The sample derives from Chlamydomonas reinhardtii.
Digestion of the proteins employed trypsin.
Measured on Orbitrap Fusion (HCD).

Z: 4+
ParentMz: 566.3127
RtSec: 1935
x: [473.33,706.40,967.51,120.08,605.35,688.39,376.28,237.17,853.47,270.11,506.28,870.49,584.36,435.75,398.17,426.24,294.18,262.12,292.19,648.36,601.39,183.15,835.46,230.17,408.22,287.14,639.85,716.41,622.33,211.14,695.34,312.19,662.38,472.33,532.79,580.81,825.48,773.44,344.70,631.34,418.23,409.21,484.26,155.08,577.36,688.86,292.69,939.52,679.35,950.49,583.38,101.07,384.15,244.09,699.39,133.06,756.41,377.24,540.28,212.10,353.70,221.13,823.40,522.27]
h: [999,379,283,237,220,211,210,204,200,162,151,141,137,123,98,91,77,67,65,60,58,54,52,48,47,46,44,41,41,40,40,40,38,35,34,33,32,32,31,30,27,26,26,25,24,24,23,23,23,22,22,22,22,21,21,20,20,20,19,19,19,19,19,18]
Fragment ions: [(376.28, "y1 +K(tmt)"), (473.33, "y2 +P"), (237.17, "y2++"), (601.39, "y3 +Q"), (716.41, "y4 +D"), (773.44, "y5 +G"), (870.49, "y6 +P"), (435.75, "y6++"), (648.36, "y10++"), (377.24, "b1 +(tmt)-F"), (506.28, "b2 +E"), (605.35, "b3 +V"), (706.40, "b4 +T"), (853.47, "b5 +F"), (967.51, "b6 +N"), (583.38, "y3-H2O"), (584.36, "y3-NH3"), (699.39, "y4-NH3"), (756.41, "y5-NH3"), (484.26, "y7-NH3++"), (639.85, "y10-NH3++"), (688.39, "b4-H2O"), (835.46, "b5-H2O"), (950.49, "b6-NH3"), (577.36, "a3"), (825.48, "a5"), (939.52, "a6"), (155.08, "int(PG)"), (183.15, "int(PL-CO)"), (211.14, "int(PL)"), (212.10, "int(NP)"), (244.09, "int(DQ)"), (262.12, "int(FN)"), (270.11, "int(PGD)"), (294.18, "int(PLT-H2O)"), (312.19, "int(PLT)"), (384.15, "int(NPGD)"), (398.17, "int(PGDQ)"), (426.24, "int(NPLT)"), (101.07, "imm(Q)"), (120.08, "imm(F)"), (230.17, "cleaved tag")]
Putative peptide: (tmt)-FEVTFNPLTNPGDQPK(tmt) [0.99]
Modifications: a TMT 6/10/11-plex tag on the N-terminus and a TMT 6/10/11-plex tag on K16; Theoretical neutral mass: 2261.2098 Da; Share of listed intensity explained: 88%; Protein: Fibrocystin-L (CHLRE_07g340450v5, A0A2K3DKH4); Position in protein: 836-851; Organism: Chlamydomonas reinhardtii; Observed mass: 2261.222 Da; Residues whose order the peaks leave open: P7-N10